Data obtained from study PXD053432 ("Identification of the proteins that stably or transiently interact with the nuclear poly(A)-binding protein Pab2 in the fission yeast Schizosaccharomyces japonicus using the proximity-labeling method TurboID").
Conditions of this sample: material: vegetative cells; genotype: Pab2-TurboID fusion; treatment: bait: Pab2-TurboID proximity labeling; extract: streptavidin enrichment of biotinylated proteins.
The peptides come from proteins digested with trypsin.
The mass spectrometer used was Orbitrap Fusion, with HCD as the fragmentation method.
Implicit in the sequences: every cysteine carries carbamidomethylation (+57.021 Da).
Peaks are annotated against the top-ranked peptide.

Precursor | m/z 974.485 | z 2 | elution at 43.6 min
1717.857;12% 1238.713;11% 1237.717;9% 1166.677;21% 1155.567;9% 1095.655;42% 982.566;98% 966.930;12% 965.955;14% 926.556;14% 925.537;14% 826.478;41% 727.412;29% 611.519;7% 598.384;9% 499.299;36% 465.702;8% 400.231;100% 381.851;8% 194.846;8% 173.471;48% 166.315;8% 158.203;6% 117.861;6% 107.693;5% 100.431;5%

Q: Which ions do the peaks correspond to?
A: y4 at 400.231, y5 at 499.299, y7 at 727.412, y8 at 826.478, y9 at 925.537, y10 at 982.566, y11 at 1095.655, y12 at 1166.677, y13 at 1237.717, precursor-NH3 2+ at 965.955, y13 M+1 at 1238.713

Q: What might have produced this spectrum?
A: YNGM[Oxidation]NDAALGVVEVVPGAR
P(correct): 0.99
Competing matches: none found

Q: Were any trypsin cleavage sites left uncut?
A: No site was missed.

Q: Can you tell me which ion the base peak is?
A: mz=400.231; ion=y4; description=the last 4 residues (PGAR), charge 1+

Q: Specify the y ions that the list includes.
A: y4, y5, y7, y8, y9, y10, y11, y12 and y13.